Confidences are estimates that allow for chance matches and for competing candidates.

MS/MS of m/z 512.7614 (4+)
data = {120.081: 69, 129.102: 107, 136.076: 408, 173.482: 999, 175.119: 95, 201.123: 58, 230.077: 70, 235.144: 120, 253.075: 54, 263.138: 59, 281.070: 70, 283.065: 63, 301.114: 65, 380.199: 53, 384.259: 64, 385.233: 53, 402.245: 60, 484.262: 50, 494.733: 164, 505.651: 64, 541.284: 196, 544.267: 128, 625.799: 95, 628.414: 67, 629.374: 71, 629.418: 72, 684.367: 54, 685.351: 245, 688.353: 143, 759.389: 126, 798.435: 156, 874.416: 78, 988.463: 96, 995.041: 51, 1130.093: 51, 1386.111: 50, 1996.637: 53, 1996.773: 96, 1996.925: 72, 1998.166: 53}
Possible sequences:
* KLAAN(deam)ADLYVNDAFGTAHR (confidence 95%)
Elemental formula: C90H138N26O29 | Calculated monoisotopic mass: 2047.0123 Da | Share of listed intensity explained: 53% | Backbone bonds with an ion: 11 of 18 | Residues the ladder does not order: K1-A4, N5-D7, T16-H18
Explained peaks: immonium F at 120.081, immonium Y at 136.076, y1+ at 175.119, internal ND at 230.077, internal YV-CO at 235.144, internal YV at 263.138, internal NDA at 301.114, y7++ at 380.199, b4+ at 384.259, y4+ at 484.262, y9++ at 494.733, y5+ at 541.284, y10++ at 544.267, y11++ at 625.799, b7+ at 685.351, y6+ at 688.353, y7+ at 759.389, b8+ at 798.435, y8+ at 874.416, y9+ at 988.463

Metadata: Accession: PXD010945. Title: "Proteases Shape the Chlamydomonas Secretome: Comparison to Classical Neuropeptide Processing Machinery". Sample species: Chlamydomonas reinhardtii. Conditions of this sample: material: soluble secretome of mating gametes; extract: SDS-PAGE gel slice, tryptic digest. The protease here was trypsin. Which instrument and fragmentation? Orbitrap Fusion and HCD.